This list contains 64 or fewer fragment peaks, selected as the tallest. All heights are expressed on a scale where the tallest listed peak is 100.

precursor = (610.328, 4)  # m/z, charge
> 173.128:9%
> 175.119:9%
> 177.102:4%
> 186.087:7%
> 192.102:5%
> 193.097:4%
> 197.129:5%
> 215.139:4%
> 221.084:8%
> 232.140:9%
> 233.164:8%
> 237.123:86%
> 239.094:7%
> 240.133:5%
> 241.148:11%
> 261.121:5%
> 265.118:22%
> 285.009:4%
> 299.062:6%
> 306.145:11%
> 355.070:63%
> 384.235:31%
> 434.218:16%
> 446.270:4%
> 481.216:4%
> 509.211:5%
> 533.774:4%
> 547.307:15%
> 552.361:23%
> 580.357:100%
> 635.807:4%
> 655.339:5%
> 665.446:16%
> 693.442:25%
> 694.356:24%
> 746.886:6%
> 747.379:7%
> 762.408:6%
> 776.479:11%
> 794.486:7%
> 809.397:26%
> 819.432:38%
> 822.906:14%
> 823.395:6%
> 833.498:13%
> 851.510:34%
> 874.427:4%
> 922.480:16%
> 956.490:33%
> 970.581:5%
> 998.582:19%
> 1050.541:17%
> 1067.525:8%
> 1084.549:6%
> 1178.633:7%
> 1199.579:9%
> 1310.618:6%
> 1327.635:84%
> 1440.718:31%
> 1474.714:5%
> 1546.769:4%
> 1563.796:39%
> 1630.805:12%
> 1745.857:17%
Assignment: RGAVPVITGFIGADQHGNTTTIGR
Conf.: confident
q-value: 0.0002 | Organism: Nitrososphaera viennensis
Fragment matches:
  175.119 y1
  197.129 internal VP
  215.139 internal IT
  232.140 y2
  241.148 b5++
  306.145 internal TGF
  384.235 b4
  446.270 y4
  533.774 y10-H2O++
  552.361 a6
  580.357 b6
  635.807 y12++
  665.446 a7
  693.442 b7
  762.408 y7
  776.479 b8-H2O
  794.486 b8
  819.432 y8
  822.906 y16++
  833.498 b9-H2O
  851.510 b9
  956.490 y9
  970.581 a10
  998.582 b10
  1067.525 y10-NH3
  1084.549 y10
  1199.579 y11
  1310.618 y13-NH3
  1327.635 y13
  1440.718 y14
  1745.857 y17

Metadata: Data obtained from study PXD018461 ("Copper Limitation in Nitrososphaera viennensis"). This sample is of Nitrososphaera viennensis EN76 origin. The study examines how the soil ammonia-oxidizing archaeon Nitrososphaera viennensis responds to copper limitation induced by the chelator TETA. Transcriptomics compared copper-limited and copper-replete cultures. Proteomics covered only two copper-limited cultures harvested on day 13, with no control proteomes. Sample details: strain: EN76; material: cells; treatment: copper limitation (TETA chelator); time: 13 days; extract: TRIzol protein extract. The proteins had been digested by trypsin. Measured on Q Exactive Plus. Where isotope peaks gave a fragment's charge, it was converted to its singly charged m/z.